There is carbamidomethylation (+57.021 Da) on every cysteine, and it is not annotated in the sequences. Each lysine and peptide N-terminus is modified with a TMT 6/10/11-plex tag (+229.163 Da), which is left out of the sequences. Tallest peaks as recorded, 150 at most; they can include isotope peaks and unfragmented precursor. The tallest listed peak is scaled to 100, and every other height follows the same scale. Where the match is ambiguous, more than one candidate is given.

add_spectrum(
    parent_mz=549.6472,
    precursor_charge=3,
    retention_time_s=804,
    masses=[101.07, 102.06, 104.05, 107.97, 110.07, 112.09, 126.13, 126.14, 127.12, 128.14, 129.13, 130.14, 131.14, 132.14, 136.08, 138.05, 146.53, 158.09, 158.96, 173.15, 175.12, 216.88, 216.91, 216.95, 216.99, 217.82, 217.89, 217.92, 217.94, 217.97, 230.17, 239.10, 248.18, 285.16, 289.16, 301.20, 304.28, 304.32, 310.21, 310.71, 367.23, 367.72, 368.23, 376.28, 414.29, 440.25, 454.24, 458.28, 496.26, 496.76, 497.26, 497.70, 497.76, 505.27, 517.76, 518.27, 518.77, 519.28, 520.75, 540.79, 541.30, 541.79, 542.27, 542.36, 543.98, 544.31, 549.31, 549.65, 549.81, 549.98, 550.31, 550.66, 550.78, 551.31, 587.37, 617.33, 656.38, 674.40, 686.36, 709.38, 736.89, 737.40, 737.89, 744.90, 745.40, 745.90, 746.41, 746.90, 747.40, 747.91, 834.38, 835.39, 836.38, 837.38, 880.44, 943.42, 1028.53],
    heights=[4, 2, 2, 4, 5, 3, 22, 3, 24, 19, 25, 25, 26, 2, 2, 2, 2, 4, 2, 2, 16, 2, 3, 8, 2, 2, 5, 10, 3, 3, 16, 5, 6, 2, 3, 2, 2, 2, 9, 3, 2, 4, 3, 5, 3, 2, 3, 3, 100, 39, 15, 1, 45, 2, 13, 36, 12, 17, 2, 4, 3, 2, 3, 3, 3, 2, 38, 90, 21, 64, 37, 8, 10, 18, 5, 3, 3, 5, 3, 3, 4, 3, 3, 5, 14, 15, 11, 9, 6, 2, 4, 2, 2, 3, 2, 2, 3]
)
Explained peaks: 175.12 [y1] | 310.21 [y3^2] | 367.72 [y4^2] | 617.33 [y8^2] | 301.20 [b1] | 414.29 [b2] | 542.36 [b3] | 656.38 [b4] | 1028.53 [b7] | 158.09 [y1-NH3] | 543.98 [precursor-NH3^3] | 549.65 [precursor^3] | 101.07 [immonium Q] | 102.06 [immonium E] | 112.09 [immonium R-NH3] | 230.17 [tag ion] | 126.13 [reporter ion] | 127.12 [reporter ion] | 128.14 [reporter ion] | 129.13 [reporter ion] | 130.14 [reporter ion] | 131.14 [reporter ion] | 132.14 [reporter ion iso1] | 310.71 [y3^2 iso1] | 368.23 [y4^2 iso1] | 549.98 [precursor^3 iso1]
First choice: ALQNQEDSKR (confidence 0.90)
Modifications: only the fixed ones
Chemical formula: C63[13C]8H121N19[15N]2O23
Calculated mass: 1645.9153 Da
Error: +2.7 ppm
Intensity explained: 38%
Bond coverage: 7 of 9
Protein's organism: Rattus norvegicus
Observed mass: 1645.920 Da

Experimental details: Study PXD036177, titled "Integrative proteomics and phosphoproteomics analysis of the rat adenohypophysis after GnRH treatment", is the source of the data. The origin of the sample is Rattus norvegicus. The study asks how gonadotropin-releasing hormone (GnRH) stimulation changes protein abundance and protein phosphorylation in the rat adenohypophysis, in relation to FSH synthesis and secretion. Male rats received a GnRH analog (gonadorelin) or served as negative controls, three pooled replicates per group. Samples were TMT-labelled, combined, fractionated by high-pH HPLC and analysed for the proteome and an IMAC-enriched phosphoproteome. Sample conditions: material: adenohypophysis; multiplexed conditions: negative control and GnRH (gonadorelin) treated. The proteins were cleaved with trypsin. The spectra come from Q Exactive HF, and fragmentation was by HCD.